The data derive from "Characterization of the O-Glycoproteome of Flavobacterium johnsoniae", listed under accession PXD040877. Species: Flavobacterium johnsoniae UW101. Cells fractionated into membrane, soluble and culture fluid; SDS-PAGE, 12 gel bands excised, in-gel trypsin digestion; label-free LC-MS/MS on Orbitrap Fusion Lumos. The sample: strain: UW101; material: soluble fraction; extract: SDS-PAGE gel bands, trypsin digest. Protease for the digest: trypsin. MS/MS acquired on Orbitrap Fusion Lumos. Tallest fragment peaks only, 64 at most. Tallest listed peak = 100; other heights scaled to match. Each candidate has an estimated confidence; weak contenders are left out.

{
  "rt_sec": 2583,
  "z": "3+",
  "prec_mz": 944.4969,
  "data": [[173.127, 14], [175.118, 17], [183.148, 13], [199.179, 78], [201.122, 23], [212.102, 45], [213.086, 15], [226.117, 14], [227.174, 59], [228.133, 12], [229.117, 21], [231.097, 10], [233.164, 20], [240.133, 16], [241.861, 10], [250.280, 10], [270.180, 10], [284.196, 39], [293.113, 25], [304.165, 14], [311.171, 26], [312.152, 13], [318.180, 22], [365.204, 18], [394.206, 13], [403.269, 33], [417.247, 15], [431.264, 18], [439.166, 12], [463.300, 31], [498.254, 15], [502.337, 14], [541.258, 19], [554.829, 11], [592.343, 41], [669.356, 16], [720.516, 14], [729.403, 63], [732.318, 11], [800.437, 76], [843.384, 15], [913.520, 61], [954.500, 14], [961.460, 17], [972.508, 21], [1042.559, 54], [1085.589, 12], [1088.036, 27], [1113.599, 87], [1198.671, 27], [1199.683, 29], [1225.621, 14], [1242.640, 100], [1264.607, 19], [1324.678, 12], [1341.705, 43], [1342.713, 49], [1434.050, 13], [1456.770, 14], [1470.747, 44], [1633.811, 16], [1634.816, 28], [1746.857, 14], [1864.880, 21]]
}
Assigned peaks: internal VT-CO at 173.127 | a2 at 199.179 | internal VT at 201.122 | internal PN at 212.102 | internal TE-H2O at 213.086 | b2 at 227.174 | internal EV at 229.117 | internal TE at 231.097 | b3 at 284.196 | internal EY at 293.113 | internal GFV at 304.165 | internal PNV at 311.171 | internal LGF at 318.180 | y5 2+ at 365.204 | a4 at 403.269 | internal LGFV at 417.247 | b4 at 431.264 | y3 at 463.300 | internal PNVTE at 541.258 | y4 at 592.343 | y5 at 729.403 | y6 at 800.437 | y7 at 913.520 | y8 at 1042.559 | y9 at 1113.599 | b11 at 1198.671 | b11 M+1 at 1199.683 | y10-NH3 at 1225.621 | y10 at 1242.640 | y11-NH3 at 1324.678 | y11 at 1341.705 | y11 M+1 at 1342.713 | y12 at 1470.747 | y13 at 1633.811 | y13 M+1 at 1634.816
Peptide: LLGFVKPNVTEYEVEAELAHEFIR(+28.03)
Estimated probability: 45%
Measured neutral mass: 2830.469 Da